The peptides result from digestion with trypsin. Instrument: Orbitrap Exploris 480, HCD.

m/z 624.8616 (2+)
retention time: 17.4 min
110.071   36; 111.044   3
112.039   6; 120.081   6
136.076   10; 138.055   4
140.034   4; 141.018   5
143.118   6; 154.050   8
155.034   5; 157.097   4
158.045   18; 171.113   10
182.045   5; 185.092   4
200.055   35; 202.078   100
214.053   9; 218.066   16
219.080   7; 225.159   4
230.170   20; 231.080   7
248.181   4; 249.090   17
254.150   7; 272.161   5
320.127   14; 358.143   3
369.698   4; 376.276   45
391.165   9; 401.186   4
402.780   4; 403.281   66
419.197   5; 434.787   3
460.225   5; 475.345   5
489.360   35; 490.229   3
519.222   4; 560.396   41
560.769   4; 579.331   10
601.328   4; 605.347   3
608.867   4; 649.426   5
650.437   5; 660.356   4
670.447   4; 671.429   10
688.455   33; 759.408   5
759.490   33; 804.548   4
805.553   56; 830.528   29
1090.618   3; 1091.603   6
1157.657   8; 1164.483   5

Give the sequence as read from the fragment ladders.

Precursor: m/z 624.8616; charge: 2+; neutral mass: 1247.709 Da.

y ladder, read from the C-terminal end, beginning with water plus a proton (19.018):
y1 376.276: +357.258 = K(+229.16)
y2 489.360: +113.084 = L/I
y3 560.396: +71.036 = A
y4 688.455: +128.059 = Q
y5 759.490: +71.035 = A
y6 830.528: +71.038 = A
Interval from the last y ion to the full peptide (MH+): 418.19 = a gap, not read here

b ladder from the N-terminus, baseline proton = 1.007:
b2 171.113: +170.106 = a mass that would fit A + V, or G + L/I
b3 272.161: +101.048 = T
b4 419.197: +147.036 = M(+15.99)
b5 490.229: +71.032 = A

The steps fix (170.106 Da)TM[+15.9949]AAQALK[+229.1629], where a mass stands for residues that they leave open. L = Leu or Ile.

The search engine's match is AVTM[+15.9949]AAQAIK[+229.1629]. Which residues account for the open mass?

Gap 170.106 -> AV (170.106)
Peptide mass: 1247.711 Da (calculated).

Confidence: high, 99%
Ion assignments:
ion	m/z
y(1)	376.276
y(2)	489.360
y(3)	560.396
y(4)	688.455
y(5)	759.490
y(6)	830.528
b(2)	171.113
b(3)	272.161
b(4)	419.197
b(5)	490.229
y(4)-H2O	670.447
y(4)-NH3	671.429
b(3)-H2O	254.150
b(4)-H2O	401.186
a(2)	143.118
internal TM[+15.9949]A	320.127
internal TM[+15.9949]AA	391.165
whole tag	230.170